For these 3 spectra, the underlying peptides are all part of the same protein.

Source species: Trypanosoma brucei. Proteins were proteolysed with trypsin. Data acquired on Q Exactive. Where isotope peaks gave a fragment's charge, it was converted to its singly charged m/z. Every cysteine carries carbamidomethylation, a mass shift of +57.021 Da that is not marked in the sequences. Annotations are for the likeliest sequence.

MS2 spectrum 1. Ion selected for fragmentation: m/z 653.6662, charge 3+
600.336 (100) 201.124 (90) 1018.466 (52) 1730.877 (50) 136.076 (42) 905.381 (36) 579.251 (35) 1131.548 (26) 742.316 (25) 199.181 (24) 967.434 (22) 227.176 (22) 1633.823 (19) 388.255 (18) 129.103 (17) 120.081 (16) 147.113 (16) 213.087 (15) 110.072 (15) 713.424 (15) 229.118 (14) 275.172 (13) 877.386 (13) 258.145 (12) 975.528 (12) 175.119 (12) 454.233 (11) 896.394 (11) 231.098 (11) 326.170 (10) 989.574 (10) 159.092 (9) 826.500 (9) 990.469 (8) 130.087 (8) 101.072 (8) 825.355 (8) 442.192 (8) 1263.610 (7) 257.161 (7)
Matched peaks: imm. Q (101.072); imm. H (110.072); y1-H2O (129.103); y1-NH3 (130.087); imm. Y (136.076); y1 (147.113); int LI-CO (199.181); a2 (201.124); int PD (213.087); int LI (227.176); b2 (229.118); y2-H2O (257.161); y2-NH3 (258.145); y2 (275.172); b3 (326.170); y3 (388.255); int PGTAD (442.192); int PDIQ (454.233); int PGTADH (579.251); y5 (600.336); y6 (713.424); y7 (826.500); y8 (989.574); y14 (1633.823); y15 (1730.877)
Sequences that fit:
* DLPGTADHYYLIPDIQK (0.99)

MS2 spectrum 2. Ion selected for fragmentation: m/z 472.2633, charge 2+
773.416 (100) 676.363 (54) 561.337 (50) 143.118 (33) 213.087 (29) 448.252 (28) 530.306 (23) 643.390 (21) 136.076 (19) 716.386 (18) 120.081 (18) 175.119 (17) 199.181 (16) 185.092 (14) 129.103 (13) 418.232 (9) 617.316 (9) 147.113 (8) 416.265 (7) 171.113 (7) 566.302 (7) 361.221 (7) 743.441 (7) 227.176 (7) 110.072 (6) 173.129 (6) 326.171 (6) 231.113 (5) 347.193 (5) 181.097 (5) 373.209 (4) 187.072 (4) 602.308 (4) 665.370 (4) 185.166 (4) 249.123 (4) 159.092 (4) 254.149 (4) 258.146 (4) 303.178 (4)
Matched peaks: a2 (143.118); b2 (171.113); y1 (175.119); int PD-CO (185.092); int PD (213.087); int LPD (326.171); y3 (361.221); y4 (448.252); y5 (561.337); y6 (676.363); y7 (773.416)
Sequences that fit:
* GLPDLSVSR (0.99)

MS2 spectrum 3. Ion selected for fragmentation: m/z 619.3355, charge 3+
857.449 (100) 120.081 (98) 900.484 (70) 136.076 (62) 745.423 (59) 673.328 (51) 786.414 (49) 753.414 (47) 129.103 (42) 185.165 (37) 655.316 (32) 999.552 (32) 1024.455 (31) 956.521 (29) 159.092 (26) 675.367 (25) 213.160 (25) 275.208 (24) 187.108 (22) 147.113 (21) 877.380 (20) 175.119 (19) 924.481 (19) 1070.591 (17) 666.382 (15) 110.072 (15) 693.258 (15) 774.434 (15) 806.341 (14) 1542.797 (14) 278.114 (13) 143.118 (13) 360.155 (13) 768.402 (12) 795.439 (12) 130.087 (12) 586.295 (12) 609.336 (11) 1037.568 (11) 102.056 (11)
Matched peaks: imm. E (102.056); imm. F (120.081); y1-H2O (129.103); y1-NH3 (130.087); imm. Y (136.076); y1 (147.113); y3-NH3++ (187.108); y2 (275.208); b5 (586.295); b6-H2O (655.316); y5 (666.382); b6 (673.328); y6 (753.414); b7-H2O (768.402); b7 (786.414); b8 (857.449); y7 (900.484); b9 (956.521); y8 (999.552); y9 (1070.591)
Sequences that fit:
* RQTAESLAVFSYLDKK (0.99)

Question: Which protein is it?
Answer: methionine--tRNA ligase (Tb10.70.6470, Q38C91).

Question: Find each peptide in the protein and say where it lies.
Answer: RQTAESLAVFSYLDKK (120-135), GLPDLSVSR (443-451), DLPGTADHYYLIPDIQK (647-663).

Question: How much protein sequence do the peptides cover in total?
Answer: Together they cover 42 out of 773 residues (5%).